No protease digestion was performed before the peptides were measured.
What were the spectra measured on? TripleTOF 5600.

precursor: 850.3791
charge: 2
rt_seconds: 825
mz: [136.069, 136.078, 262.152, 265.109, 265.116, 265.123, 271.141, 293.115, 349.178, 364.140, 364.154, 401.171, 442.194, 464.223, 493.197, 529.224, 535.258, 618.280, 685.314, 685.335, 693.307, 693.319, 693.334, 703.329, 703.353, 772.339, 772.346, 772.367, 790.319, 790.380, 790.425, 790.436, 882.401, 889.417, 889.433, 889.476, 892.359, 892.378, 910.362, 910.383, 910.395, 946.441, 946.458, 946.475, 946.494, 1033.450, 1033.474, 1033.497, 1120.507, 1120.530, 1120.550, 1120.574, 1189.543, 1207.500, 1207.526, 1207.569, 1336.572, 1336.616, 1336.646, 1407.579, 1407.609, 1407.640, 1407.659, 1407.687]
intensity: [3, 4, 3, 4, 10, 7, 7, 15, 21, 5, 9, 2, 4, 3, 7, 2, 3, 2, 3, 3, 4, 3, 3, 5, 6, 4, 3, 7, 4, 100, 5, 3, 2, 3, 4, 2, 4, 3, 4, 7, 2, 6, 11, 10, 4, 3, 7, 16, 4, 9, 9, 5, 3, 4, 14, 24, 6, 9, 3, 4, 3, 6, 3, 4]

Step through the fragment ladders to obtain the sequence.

A neutral mass of 1698.744 Da follows from the precursor at m/z 850.3791 with charge 2+.

y series, read from the C-terminus, beginning at water plus a proton (19.018):
y2 262.152: +243.134 = possibly D + K, or R + S (order not shown)
y3 349.178: +87.026 = S
y4 464.223: +115.045 = D
y5 535.258: +71.035 = A
y7 693.319: +158.061 = possibly A + S, or G + T (order not shown)
y8 790.380: +97.061 = P
y9 889.433: +99.053 = V
y10 946.458: +57.025 = G
y11 1033.497: +87.039 = S
y12 1120.530: +87.033 = S
y13 1207.569: +87.039 = S
y14 1336.616: +129.047 = E
y15 1407.640: +71.024 = A
Going from the last y ion to the whole peptide (MH+): 292.11 = possibly E + Y (order not shown)

Series: b; read from: N-terminus; start: a proton (1.007):
b2 293.115: +292.108 = possibly E + Y (order not shown)
b3 364.154: +71.039 = A
b4 493.197: +129.043 = E
b? 910.383: +417.186 = a stretch that the mass alone does not identify

That gives [292.108]AESSSGVP[158.061]ADS[243.134]; these steps do not settle the rest.

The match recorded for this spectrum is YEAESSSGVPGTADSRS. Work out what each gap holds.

- YE: calculated 292.106, observed 292.108
- GT: calculated 158.069, observed 158.061
- RS: calculated 243.133, observed 243.134
Its calculated mass is 1698.733 Da, and the precursor gives 1698.744.

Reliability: firm, 99%
Interpreted peaks: 136.078 is immonium Y | 262.152 is y2 | 265.116 is a2 | 293.115 is b2 | 349.178 is y3 | 364.154 is b3 | 442.194 is internal PGTAD | 464.223 is y4 | 493.197 is b4 | 529.224 is internal PGTADS | 535.258 is y5 | 618.280 is y6-H2O | 693.319 is y7 | 772.367 is y8-H2O | 790.380 is y8 | 882.401 is a9 | 889.433 is y9 | 892.359 is b9-H2O | 910.383 is b9 | 946.458 is y10 | 1033.497 is y11 | 1120.530 is y12 | 1189.543 is y13-H2O | 1207.569 is y13 | 1336.616 is y14 | 1407.640 is y15